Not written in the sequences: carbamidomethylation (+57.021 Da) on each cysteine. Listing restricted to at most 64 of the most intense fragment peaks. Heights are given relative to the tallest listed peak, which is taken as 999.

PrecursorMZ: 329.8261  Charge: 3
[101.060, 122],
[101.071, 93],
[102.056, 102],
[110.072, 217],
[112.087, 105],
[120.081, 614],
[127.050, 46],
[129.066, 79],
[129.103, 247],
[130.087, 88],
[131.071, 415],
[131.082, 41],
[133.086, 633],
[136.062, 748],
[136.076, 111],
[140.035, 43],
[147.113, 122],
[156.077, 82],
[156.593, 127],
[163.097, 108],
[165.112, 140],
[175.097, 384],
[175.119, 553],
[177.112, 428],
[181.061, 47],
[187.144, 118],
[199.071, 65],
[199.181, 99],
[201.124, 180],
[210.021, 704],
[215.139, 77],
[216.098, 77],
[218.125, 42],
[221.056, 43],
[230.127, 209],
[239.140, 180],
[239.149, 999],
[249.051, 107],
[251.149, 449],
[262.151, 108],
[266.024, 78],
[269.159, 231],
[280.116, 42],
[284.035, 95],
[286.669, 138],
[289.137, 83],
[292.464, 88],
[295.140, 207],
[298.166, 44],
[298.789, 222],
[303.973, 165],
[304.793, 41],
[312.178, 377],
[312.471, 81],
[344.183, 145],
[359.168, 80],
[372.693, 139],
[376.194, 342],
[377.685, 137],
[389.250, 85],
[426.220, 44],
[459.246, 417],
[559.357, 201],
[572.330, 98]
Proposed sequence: NEGDLFHR, 99%
Modified residues: none | Elemental formula: C42H62N14O14 | Mass error: -0.5 ppm | Protein's organism: Mus musculus | Measured neutral mass: 986.456 Da | Order taken from the database: N1-E2
Fragment assignments: E immonium = 102.06, H immonium = 110.07, R-NH3 immonium = 112.09, F immonium = 120.08, y2 2+ = 156.59, y1 = 175.12, a2 = 216.10, y3 2+ = 230.13, y4 2+ = 286.67, y2 = 312.18, y5 2+ = 344.18, y6 2+ = 372.69, y3 = 459.25, y4 = 572.33

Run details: Species of origin: Mus musculus. Conditions of this sample: material: brain hemisphere dissociated cells; genotype: wild type (R6/2 littermate); treatment: UV cross-linked (254 nm); extract: oligo(dT) pull-down of RNA-bound peptides; method: Q Exactive HF, C18 nanoLC, DDA. The digesting enzyme was trypsin. Fragmentation technique: HCD.